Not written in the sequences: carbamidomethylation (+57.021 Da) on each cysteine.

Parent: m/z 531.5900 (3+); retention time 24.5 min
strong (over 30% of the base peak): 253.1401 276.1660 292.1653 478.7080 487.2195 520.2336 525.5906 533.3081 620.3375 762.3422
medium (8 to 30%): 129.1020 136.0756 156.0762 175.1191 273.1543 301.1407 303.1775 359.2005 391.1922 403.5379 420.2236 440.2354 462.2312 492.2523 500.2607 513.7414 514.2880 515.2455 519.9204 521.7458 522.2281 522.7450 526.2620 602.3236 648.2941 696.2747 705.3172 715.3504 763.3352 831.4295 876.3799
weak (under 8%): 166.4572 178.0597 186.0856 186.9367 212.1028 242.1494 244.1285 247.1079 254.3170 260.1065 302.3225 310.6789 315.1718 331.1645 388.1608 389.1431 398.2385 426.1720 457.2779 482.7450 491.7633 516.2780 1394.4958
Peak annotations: 136.0756 is Y immonium, 175.1191 is y1, 186.0856 is int GQ, 212.1028 is int PN, 242.1494 is int QL, 276.1660 is y2, 292.1653 is b2, 359.2005 is b6++, 391.1922 is y3, 420.2236 is b3, 457.2779 is int KQLS, 478.7080 is y9-NH3++, 487.2195 is y9++, 516.2780 is b4-NH3, 520.2336 is y4, 522.2281 is y10-NH3++, 525.5906 is precursor-H2O+++, 533.3081 is b4, 602.3236 is b5-H2O, 620.3375 is b5, 648.2941 is y5, 705.3172 is y6, 715.3504 is y13++, 762.3422 is y7, 831.4295 is b7, 876.3799 is y8
Candidate sequences:
1. YKQLSPNGGQEDTR: very high, 99%
Cleavages seen: 13 of 13
Protein: C-Jun-amino-terminal kinase-interacting protein 3 (MAPK8IP3, Q9UPT6)
Protein's organism: Homo sapiens
Neutral mass: 1591.748 Da
Residues the ladder does not order: none

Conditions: Taxon: Homo sapiens. The proteins underwent trypsin digestion. Tandem mass spectra were obtained by HCD.